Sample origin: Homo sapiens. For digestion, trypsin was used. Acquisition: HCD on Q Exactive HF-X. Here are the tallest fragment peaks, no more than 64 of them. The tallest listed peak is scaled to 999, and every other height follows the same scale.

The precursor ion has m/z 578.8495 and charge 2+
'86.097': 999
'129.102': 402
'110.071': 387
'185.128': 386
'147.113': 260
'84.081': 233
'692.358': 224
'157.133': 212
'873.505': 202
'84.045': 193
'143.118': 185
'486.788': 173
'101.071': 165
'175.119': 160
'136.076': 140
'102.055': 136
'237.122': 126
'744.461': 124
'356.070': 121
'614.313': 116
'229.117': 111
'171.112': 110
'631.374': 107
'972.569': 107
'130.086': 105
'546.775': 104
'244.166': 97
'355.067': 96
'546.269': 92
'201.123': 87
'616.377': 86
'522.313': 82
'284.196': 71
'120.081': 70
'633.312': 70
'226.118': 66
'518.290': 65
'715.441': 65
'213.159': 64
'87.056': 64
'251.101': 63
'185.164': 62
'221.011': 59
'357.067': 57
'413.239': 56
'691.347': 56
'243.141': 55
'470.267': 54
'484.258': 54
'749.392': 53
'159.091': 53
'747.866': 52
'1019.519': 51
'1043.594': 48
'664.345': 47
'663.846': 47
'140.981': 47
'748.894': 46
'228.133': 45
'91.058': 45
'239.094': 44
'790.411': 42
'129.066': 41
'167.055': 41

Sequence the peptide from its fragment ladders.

Precursor at m/z 578.8495 and 2+, hence neutral mass 1155.684 Da.

y ions in order from the C-terminus, measured from water plus a proton (19.018):
y1 147.113: +128.095 = K
y ion 518.290: +371.177 = a gap that this step does not resolve
y ion 631.374: +113.084 = L/I
y ion 744.461: +113.087 = L/I
y ion 873.505: +129.044 = E
y ion 972.569: +99.064 = V
y ion 1043.594: +71.025 = A
Intact peptide (MH+) less the final y ion: 113.10 = L/I

b series from the N-terminal end, starting value H+ (1.007):
b2 185.128: +184.121 = a gap that fits A + L/I (order open)
b3 284.196: +99.068 = V
b4 413.239: +129.043 = E

Together the steps give LAVELL[gap 371.177]K, with each open stretch written as its mass. Any L could be I.

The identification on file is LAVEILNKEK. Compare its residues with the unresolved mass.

NKE weighs 371.180, for the gap of 371.177.
Peptide mass: 1155.686 Da (calculated).

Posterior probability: 0.99
Peaks accounted for: 147.113 is y1 +K, 518.290 is y4 +NKE, 631.374 is y5 +L, 744.461 is y6 +I, 873.505 is y7 +E, 972.569 is y8 +V, 486.788 is y8^2+, 1043.594 is y9 +A, 522.313 is y9^2+, 185.128 is b2 +LA, 284.196 is b3 +V, 413.239 is b4 +E, 129.102 is y1-H2O, 130.086 is y1-NH3, 157.133 is a2, 84.045 is immonium E-H2O, 84.081 is immonium K-NH3, 86.097 is immonium L/I, 87.056 is immonium N, 102.055 is immonium E